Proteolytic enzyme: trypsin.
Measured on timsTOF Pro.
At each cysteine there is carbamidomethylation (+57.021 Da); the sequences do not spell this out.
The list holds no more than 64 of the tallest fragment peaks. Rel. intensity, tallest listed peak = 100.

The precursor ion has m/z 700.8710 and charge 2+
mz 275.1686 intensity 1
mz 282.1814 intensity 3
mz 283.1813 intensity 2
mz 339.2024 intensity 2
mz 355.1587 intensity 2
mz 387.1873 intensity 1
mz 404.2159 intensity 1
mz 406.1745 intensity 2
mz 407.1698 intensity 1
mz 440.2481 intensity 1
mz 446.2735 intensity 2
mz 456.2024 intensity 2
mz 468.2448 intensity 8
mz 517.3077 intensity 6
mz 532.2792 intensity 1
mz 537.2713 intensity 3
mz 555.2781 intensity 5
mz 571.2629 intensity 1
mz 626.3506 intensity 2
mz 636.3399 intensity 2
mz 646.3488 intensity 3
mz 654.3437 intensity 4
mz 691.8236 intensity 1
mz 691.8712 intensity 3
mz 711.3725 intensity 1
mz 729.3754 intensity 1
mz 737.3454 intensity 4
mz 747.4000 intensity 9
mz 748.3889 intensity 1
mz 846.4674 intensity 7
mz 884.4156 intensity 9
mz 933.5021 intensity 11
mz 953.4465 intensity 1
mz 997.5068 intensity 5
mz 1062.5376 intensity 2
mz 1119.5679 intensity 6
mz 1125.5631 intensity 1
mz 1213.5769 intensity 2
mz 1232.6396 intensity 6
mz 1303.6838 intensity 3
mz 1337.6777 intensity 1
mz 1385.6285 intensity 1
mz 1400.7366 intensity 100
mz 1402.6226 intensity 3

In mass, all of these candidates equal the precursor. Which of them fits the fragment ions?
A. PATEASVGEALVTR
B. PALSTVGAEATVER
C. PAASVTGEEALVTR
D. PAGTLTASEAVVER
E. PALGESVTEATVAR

E fits best. Per candidate, the matched b and y ions number 3 for A, 5 for B, 3 for C, 3 for D and 15 for E.

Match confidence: 99%
Peak identities: {"b3+": 282.1814, "b4+": 339.2024, "internal-LGES": 387.1873, "a5+": 440.2481, "y4+": 446.2735, "b5+": 468.2448, "y5+": 517.3077, "b6-H2O+": 537.2713, "b6+": 555.2781, "a7+": 626.3506, "b7-H2O+": 636.3399, "y6+": 646.3488, "b7+": 654.3437, "parent-H2O++": 691.8712, "y7+": 747.4000, "y8+": 846.4674, "y9+": 933.5021, "y10+": 1062.5376, "y11+": 1119.5679, "y12+": 1232.6396, "y13+": 1303.6838, "parent+": 1400.7366}